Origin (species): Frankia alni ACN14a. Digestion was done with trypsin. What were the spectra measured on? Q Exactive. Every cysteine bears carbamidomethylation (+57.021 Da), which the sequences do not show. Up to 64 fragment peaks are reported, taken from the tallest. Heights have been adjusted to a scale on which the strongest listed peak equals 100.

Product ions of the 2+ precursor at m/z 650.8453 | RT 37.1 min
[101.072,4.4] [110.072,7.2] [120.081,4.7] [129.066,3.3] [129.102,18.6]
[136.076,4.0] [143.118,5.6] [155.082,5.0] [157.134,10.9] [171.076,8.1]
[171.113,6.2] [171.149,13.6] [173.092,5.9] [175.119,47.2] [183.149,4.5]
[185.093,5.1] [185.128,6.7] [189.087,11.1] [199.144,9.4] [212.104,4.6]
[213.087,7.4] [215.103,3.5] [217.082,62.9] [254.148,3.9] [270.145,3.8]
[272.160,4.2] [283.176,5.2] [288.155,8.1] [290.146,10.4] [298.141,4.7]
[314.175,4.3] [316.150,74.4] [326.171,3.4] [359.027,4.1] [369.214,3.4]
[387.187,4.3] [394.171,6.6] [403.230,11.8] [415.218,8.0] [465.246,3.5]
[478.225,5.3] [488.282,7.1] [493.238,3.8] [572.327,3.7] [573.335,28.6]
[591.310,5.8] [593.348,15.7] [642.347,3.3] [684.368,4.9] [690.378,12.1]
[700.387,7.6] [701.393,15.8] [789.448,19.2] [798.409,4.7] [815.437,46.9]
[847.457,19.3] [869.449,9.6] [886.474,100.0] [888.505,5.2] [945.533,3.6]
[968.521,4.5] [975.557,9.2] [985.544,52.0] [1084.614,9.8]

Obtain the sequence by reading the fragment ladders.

With a charge of 2+, the precursor at m/z 650.8453 amounts to 1299.676 Da as a neutral molecule.

y series | from C-terminus | start H2O + H+ (19.018):
y1 175.119: +156.101 = R
y2 290.146: +115.027 = D
y3 403.230: +113.084 = L/I
y5 573.335: +170.105 = a gap that fits A + V, or G + L/I (order open)
y6 701.393: +128.058 = Q
y7 815.437: +114.044 = N
y8 886.474: +71.037 = A
y9 985.544: +99.070 = V
y10 1084.614: +99.070 = V
From the last y ion up to MH+: 216.07 = a gap that fits D + T, or E + S (order open)

b ladder (N-terminus first), start = proton (1.007):
b2 217.082: +216.075 = a gap that fits D + T, or E + S (order open)
b3 316.150: +99.068 = V
b4 415.218: +99.068 = V

The steps fix <gap 216.075>VVANQ<gap 170.105>LDR, where a mass stands for residues that they leave open. L is written for L/I.

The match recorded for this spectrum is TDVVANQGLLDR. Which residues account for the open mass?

Gap 216.075 -> TD (216.075)
Gap 170.105 -> GL (170.106)
Calculated mass 1299.678 Da; observed 1299.676 Da.

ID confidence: secure, 99%
Labelled peaks: immonium Q 101.072; internal VA-CO 143.118; internal VA 171.113; internal VV-CO 171.149; y1 175.119; a2 189.087; internal VV 199.144; internal DV 215.103; b2 217.082; a3 288.155; y2 290.146; b3-H2O 298.141; b3 316.150; y3 403.230; b4 415.218; y5 573.335; y6-NH3 684.368; y6 701.393; y7-NH3 798.409; y7 815.437; y8-NH3 869.449; y8 886.474; y9-NH3 968.521; y9 985.544; y10 1084.614